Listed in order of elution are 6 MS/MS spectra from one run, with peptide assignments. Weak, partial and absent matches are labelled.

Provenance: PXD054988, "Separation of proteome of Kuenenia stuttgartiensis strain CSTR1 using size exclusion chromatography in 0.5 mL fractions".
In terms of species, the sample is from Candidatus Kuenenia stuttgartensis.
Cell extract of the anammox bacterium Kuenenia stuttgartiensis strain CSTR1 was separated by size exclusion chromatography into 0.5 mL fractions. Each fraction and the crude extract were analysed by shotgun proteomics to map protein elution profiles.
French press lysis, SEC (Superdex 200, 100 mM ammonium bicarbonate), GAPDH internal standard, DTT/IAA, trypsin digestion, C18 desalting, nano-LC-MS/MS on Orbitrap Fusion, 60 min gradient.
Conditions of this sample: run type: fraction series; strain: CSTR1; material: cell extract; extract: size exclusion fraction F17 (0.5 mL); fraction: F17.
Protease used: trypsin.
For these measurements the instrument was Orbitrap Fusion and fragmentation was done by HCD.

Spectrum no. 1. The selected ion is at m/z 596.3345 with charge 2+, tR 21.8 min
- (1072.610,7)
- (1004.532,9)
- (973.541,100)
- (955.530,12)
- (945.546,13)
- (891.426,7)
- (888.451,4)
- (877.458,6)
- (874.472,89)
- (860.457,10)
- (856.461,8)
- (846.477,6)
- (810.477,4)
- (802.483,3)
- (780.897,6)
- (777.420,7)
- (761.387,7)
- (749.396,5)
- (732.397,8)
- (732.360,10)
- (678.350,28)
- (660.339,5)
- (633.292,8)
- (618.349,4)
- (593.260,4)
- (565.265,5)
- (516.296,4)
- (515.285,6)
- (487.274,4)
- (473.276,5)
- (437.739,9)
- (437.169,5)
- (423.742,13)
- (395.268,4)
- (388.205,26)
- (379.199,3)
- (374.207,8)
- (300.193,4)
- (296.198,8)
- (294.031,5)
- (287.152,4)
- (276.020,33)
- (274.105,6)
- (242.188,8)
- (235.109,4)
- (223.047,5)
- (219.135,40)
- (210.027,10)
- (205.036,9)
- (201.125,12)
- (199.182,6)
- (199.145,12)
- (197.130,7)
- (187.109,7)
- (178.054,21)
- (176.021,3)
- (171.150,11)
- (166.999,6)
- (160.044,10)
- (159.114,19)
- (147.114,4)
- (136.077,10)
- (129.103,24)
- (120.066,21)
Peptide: LKTGDYPVVVT
Match confidence: 99%
Chemical formula: C55H90N12O17
Precursor error: -0.2 ppm
Share of listed intensity explained: 60%
Peptide ends: one end was not made by the enzyme
Order not shown by the fragments: L1-K2, T3-D5
Peaks accounted for:
- (1072.610,7) <b10>
- (1004.532,9) <?>
- (973.541,100) <b9>
- (955.530,12) <b9-H2O>
- (945.546,13) <a9>
- (891.426,7) <?>
- (888.451,4) <?>
- (877.458,6) <?>
- (874.472,89) <b8>
- (860.457,10) <?>
- (856.461,8) <b8-H2O>
- (846.477,6) <a8>
- (810.477,4) <?>
- (802.483,3) <?>
- (780.897,6) <?>
- (777.420,7) <?>
- (761.387,7) <?>
- (749.396,5) <?>
- (732.397,8) <?>
- (732.360,10) <?>
- (678.350,28) <b6>
- (660.339,5) <b6-H2O>
- (633.292,8) <?>
- (618.349,4) <?>
- (593.260,4) <?>
- (565.265,5) <?>
- (516.296,4) <?>
- (515.285,6) <b5>
- (487.274,4) <b9 2+>
- (473.276,5) <?>
- (437.739,9) <b8 2+>
- (437.169,5) <int. TGDY>
- (423.742,13) <?>
- (395.268,4) <int. PVVV>
- (388.205,26) <b7 2+>
- (379.199,3) <b7-H2O 2+>
- (374.207,8) <?>
- (300.193,4) <y3-H2O>
- (296.198,8) <int. PVV>
- (294.031,5) <?>
- (287.152,4) <?>
- (276.020,33) <?>
- (274.105,6) <int. TGD>
- (242.188,8) <b2>
- (235.109,4) <?>
- (223.047,5) <?>
- (219.135,40) <y2>
- (210.027,10) <?>
- (205.036,9) <?>
- (201.125,12) <y2-H2O>
- (199.182,6) <?>
- (199.145,12) <int. VV>
- (197.130,7) <int. PV>
- (187.109,7) <?>
- (178.054,21) <?>
- (176.021,3) <?>
- (171.150,11) <int. VV-CO>
- (166.999,6) <?>
- (160.044,10) <?>
- (159.114,19) <?>
- (147.114,4) <?>
- (136.077,10) <imm(Y)>
- (129.103,24) <?>
- (120.066,21) <y1>

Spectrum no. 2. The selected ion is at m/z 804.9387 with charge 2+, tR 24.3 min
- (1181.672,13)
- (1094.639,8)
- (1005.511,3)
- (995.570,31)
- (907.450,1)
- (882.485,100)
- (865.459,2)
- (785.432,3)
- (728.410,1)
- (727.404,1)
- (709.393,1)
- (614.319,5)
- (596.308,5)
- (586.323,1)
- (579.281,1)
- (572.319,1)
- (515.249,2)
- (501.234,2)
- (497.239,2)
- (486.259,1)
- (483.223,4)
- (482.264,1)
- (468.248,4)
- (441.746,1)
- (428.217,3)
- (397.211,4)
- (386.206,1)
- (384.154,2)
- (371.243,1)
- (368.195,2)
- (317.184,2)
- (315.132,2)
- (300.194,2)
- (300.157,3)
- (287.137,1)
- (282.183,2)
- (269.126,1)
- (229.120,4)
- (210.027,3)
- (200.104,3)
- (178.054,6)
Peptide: LDAQSVIPGGVNSPVR
Match confidence: 99%
Chemical formula: C69H117N21O23
Precursor error: -0.2 ppm
Share of listed intensity explained: 85%
Peptide ends: one end was not made by the enzyme
Order not shown by the fragments: L1-D2, G10-V11, N12-S13, P14-R16
Peaks accounted for:
- (1181.672,13) <y12>
- (1094.639,8) <y11>
- (1005.511,3) <?>
- (995.570,31) <y10>
- (907.450,1) <?>
- (882.485,100) <y9>
- (865.459,2) <y9-NH3>
- (785.432,3) <y8>
- (728.410,1) <y7>
- (727.404,1) <b7>
- (709.393,1) <b7-H2O>
- (614.319,5) <b6>
- (596.308,5) <b6-H2O>
- (586.323,1) <a6>
- (579.281,1) <?>
- (572.319,1) <y5>
- (515.249,2) <b5>
- (501.234,2) <?>
- (497.239,2) <b5-H2O>
- (486.259,1) <?>
- (483.223,4) <?>
- (482.264,1) <?>
- (468.248,4) <?>
- (441.746,1) <y9 2+>
- (428.217,3) <b4>
- (397.211,4) <?>
- (386.206,1) <int. AQSV>
- (384.154,2) <?>
- (371.243,1) <y3>
- (368.195,2) <?>
- (317.184,2) <?>
- (315.132,2) <int. DAQ>
- (300.194,2) <int. SVI>
- (300.157,3) <b3>
- (287.137,1) <int. AQS>
- (282.183,2) <int. SVI-H2O>
- (269.126,1) <int. AQS-H2O>
- (229.120,4) <b2>
- (210.027,3) <?>
- (200.104,3) <int. AQ>
- (178.054,6) <?>

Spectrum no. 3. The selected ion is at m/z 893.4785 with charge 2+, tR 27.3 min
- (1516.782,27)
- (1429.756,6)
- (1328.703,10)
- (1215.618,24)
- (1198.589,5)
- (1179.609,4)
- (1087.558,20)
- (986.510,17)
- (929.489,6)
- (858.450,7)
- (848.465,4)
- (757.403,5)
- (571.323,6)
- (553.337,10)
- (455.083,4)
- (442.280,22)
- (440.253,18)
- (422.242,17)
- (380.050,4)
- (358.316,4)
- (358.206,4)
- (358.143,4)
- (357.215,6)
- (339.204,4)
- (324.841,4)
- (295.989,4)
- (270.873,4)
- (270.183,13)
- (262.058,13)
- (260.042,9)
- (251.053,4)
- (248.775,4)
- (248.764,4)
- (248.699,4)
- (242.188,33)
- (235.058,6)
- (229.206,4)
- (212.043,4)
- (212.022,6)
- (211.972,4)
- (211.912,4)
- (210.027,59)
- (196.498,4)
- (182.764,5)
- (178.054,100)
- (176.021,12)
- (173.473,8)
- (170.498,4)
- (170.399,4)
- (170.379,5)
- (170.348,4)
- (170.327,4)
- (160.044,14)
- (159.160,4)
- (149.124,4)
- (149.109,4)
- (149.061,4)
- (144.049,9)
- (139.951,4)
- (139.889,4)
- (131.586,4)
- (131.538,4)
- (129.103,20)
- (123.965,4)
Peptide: [Carbamidomethyl]-VISTIQTGATWEPLGR
Match confidence: 70%
Peaks accounted for:
- (1516.782,27) <y14>
- (1429.756,6) <y13>
- (1328.703,10) <y12>
- (1215.618,24) <y11>
- (1198.589,5) <y11-NH3>
- (1179.609,4) <?>
- (1087.558,20) <y10>
- (986.510,17) <y9>
- (929.489,6) <y8>
- (858.450,7) <y7>
- (848.465,4) <?>
- (757.403,5) <y6>
- (571.323,6) <y5>
- (553.337,10) <b5-H2O>
- (455.083,4) <?>
- (442.280,22) <y4>
- (440.253,18) <b4-H2O>
- (422.242,17) <?>
- (380.050,4) <?>
- (358.316,4) <?>
- (358.206,4) <?>
- (358.143,4) <?>
- (357.215,6) <b3>
- (339.204,4) <b3-H2O>
- (324.841,4) <?>
- (295.989,4) <?>
- (270.873,4) <?>
- (270.183,13) <b2>
- (262.058,13) <?>
- (260.042,9) <?>
- (251.053,4) <?>
- (248.775,4) <?>
- (248.764,4) <?>
- (248.699,4) <?>
- (242.188,33) <a2>
- (235.058,6) <?>
- (229.206,4) <?>
- (212.043,4) <?>
- (212.022,6) <?>
- (211.972,4) <?>
- (211.912,4) <?>
- (210.027,59) <?>
- (196.498,4) <?>
- (182.764,5) <?>
- (178.054,100) <?>
- (176.021,12) <?>
- (173.473,8) <?>
- (170.498,4) <?>
- (170.399,4) <?>
- (170.379,5) <?>
- (170.348,4) <?>
- (170.327,4) <?>
- (160.044,14) <?>
- (159.160,4) <?>
- (149.124,4) <?>
- (149.109,4) <?>
- (149.061,4) <?>
- (144.049,9) <?>
- (139.951,4) <?>
- (139.889,4) <?>
- (131.586,4) <?>
- (131.538,4) <?>
- (129.103,20) <a1>
- (123.965,4) <?>

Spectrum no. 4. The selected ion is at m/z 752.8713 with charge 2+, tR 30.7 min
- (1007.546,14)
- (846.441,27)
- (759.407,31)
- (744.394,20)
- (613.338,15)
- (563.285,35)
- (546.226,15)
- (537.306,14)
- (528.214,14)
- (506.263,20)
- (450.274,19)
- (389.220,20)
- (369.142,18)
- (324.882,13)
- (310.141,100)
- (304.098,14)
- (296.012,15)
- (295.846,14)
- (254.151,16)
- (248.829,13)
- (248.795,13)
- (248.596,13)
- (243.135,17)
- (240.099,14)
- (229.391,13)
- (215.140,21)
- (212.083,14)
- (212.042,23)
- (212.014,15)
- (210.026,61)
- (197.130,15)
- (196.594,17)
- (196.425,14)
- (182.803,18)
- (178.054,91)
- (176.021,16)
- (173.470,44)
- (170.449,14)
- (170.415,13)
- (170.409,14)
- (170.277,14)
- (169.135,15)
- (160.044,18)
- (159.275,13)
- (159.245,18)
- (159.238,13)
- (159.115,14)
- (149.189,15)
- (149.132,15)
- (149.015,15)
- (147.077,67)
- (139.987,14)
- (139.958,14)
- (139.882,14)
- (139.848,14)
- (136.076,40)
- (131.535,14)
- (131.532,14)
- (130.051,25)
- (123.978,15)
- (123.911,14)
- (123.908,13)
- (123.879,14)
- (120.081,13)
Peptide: EIMDGISPVGPVYQ
Match confidence: 99%
Chemical formula: C67H105N15O22S
Precursor error: +0.1 ppm
Share of listed intensity explained: 36%
Peptide ends: one end was not made by the enzyme
Order not shown by the fragments: E1-I2, M3-G5, P8-V9, P11-V12
Peaks accounted for:
- (1007.546,14) <?>
- (846.441,27) <y8>
- (759.407,31) <y7>
- (744.394,20) <?>
- (613.338,15) <int. PVGPVY>
- (563.285,35) <y5>
- (546.226,15) <b5>
- (537.306,14) <?>
- (528.214,14) <b5-H2O>
- (506.263,20) <y4>
- (450.274,19) <int. PVGPV>
- (389.220,20) <?>
- (369.142,18) <?>
- (324.882,13) <?>
- (310.141,100) <y2>
- (304.098,14) <int. MDG>
- (296.012,15) <?>
- (295.846,14) <?>
- (254.151,16) <int. PVG>
- (248.829,13) <?>
- (248.795,13) <?>
- (248.596,13) <?>
- (243.135,17) <b2>
- (240.099,14) <?>
- (229.391,13) <?>
- (215.140,21) <a2>
- (212.083,14) <?>
- (212.042,23) <?>
- (212.014,15) <?>
- (210.026,61) <?>
- (197.130,15) <?>
- (196.594,17) <?>
- (196.425,14) <?>
- (182.803,18) <?>
- (178.054,91) <?>
- (176.021,16) <?>
- (173.470,44) <?>
- (170.449,14) <?>
- (170.415,13) <?>
- (170.409,14) <?>
- (170.277,14) <?>
- (169.135,15) <?>
- (160.044,18) <?>
- (159.275,13) <?>
- (159.245,18) <?>
- (159.238,13) <?>
- (159.115,14) <?>
- (149.189,15) <?>
- (149.132,15) <?>
- (149.015,15) <?>
- (147.077,67) <y1>
- (139.987,14) <?>
- (139.958,14) <?>
- (139.882,14) <?>
- (139.848,14) <?>
- (136.076,40) <imm(Y)>
- (131.535,14) <?>
- (131.532,14) <?>
- (130.051,25) <y1-NH3>
- (123.978,15) <?>
- (123.911,14) <?>
- (123.908,13) <?>
- (123.879,14) <?>
- (120.081,13) <?>

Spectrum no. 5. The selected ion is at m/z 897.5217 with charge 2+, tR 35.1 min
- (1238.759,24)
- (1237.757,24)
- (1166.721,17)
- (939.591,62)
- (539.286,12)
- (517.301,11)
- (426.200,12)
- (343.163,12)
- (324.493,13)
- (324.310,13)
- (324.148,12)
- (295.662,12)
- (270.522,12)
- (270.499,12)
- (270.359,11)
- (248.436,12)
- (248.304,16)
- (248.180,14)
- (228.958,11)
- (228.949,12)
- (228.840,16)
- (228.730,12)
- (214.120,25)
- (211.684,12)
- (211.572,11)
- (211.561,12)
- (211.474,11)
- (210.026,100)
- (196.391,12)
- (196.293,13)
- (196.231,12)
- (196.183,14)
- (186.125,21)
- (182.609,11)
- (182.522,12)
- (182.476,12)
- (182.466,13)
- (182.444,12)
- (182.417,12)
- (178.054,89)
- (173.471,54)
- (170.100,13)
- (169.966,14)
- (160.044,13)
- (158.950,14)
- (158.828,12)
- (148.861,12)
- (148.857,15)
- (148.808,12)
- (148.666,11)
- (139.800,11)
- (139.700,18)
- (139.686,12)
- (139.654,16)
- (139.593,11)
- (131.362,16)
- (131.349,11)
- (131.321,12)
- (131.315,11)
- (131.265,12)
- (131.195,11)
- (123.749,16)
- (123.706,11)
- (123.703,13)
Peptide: NVETLANIPVIILEGAK
Match confidence: 85%
Chemical formula: C81H140N20O25
Precursor error: -0.6 ppm
Share of listed intensity explained: 20%
Peptide ends: one end was not made by the enzyme
Order not shown by the fragments: N1-V2, T4-L5, N7-I8, P9-I12, L13-K17
Peaks accounted for:
- (1238.759,24) <y12 M+1>
- (1237.757,24) <y12>
- (1166.721,17) <y11>
- (939.591,62) <y9>
- (539.286,12) <b5-H2O>
- (517.301,11) <y5>
- (426.200,12) <b4-H2O>
- (343.163,12) <b3>
- (324.493,13) <?>
- (324.310,13) <?>
- (324.148,12) <?>
- (295.662,12) <?>
- (270.522,12) <?>
- (270.499,12) <?>
- (270.359,11) <?>
- (248.436,12) <?>
- (248.304,16) <?>
- (248.180,14) <?>
- (228.958,11) <?>
- (228.949,12) <?>
- (228.840,16) <?>
- (228.730,12) <?>
- (214.120,25) <b2>
- (211.684,12) <?>
- (211.572,11) <?>
- (211.561,12) <?>
- (211.474,11) <?>
- (210.026,100) <?>
- (196.391,12) <?>
- (196.293,13) <?>
- (196.231,12) <?>
- (196.183,14) <?>
- (186.125,21) <a2>
- (182.609,11) <?>
- (182.522,12) <?>
- (182.476,12) <?>
- (182.466,13) <?>
- (182.444,12) <?>
- (182.417,12) <?>
- (178.054,89) <?>
- (173.471,54) <?>
- (170.100,13) <?>
- (169.966,14) <?>
- (160.044,13) <?>
- (158.950,14) <?>
- (158.828,12) <?>
- (148.861,12) <?>
- (148.857,15) <?>
- (148.808,12) <?>
- (148.666,11) <?>
- (139.800,11) <?>
- (139.700,18) <?>
- (139.686,12) <?>
- (139.654,16) <?>
- (139.593,11) <?>
- (131.362,16) <?>
- (131.349,11) <?>
- (131.321,12) <?>
- (131.315,11) <?>
- (131.265,12) <?>
- (131.195,11) <?>
- (123.749,16) <?>
- (123.706,11) <?>
- (123.703,13) <?>

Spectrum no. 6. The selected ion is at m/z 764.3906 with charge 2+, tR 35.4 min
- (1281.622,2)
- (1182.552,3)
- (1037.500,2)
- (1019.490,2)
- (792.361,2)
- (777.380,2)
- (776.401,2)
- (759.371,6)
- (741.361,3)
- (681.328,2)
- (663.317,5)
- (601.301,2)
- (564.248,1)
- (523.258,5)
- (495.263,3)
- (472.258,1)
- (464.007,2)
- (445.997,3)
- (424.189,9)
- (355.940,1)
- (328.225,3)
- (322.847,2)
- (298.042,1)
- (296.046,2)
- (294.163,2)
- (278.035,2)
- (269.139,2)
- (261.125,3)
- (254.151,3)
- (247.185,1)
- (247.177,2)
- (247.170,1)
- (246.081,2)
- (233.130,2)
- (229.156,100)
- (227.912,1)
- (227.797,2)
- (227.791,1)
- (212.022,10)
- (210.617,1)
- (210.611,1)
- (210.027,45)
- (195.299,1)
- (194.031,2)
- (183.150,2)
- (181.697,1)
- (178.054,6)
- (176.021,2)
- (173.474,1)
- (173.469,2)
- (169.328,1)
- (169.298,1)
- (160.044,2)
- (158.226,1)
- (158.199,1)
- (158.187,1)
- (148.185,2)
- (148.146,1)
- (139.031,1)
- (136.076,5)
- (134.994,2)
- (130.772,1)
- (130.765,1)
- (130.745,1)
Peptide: GTLFAEGTPYYVPL
Match confidence: 80%
Peaks accounted for:
- (1281.622,2) <b12-H2O>
- (1182.552,3) <b11-H2O>
- (1037.500,2) <b10>
- (1019.490,2) <b10-H2O>
- (792.361,2) <?>
- (777.380,2) <b8>
- (776.401,2) <?>
- (759.371,6) <b8-H2O>
- (741.361,3) <?>
- (681.328,2) <?>
- (663.317,5) <?>
- (601.301,2) <b6-H2O>
- (564.248,1) <?>
- (523.258,5) <int. PYYV>
- (495.263,3) <?>
- (472.258,1) <b5-H2O>
- (464.007,2) <?>
- (445.997,3) <?>
- (424.189,9) <int. PYY>
- (355.940,1) <?>
- (328.225,3) <y3>
- (322.847,2) <?>
- (298.042,1) <?>
- (296.046,2) <?>
- (294.163,2) <?>
- (278.035,2) <?>
- (269.139,2) <?>
- (261.125,3) <int. PY>
- (254.151,3) <b3-H2O>
- (247.185,1) <?>
- (247.177,2) <?>
- (247.170,1) <?>
- (246.081,2) <?>
- (233.130,2) <int. PY-CO>
- (229.156,100) <y2>
- (227.912,1) <?>
- (227.797,2) <?>
- (227.791,1) <?>
- (212.022,10) <?>
- (210.617,1) <?>
- (210.611,1) <?>
- (210.027,45) <?>
- (195.299,1) <?>
- (194.031,2) <?>
- (183.150,2) <?>
- (181.697,1) <?>
- (178.054,6) <?>
- (176.021,2) <?>
- (173.474,1) <?>
- (173.469,2) <?>
- (169.328,1) <?>
- (169.298,1) <?>
- (160.044,2) <?>
- (158.226,1) <?>
- (158.199,1) <?>
- (158.187,1) <?>
- (148.185,2) <?>
- (148.146,1) <?>
- (139.031,1) <?>
- (136.076,5) <imm(Y)>
- (134.994,2) <?>
- (130.772,1) <?>
- (130.765,1) <?>
- (130.745,1) <?>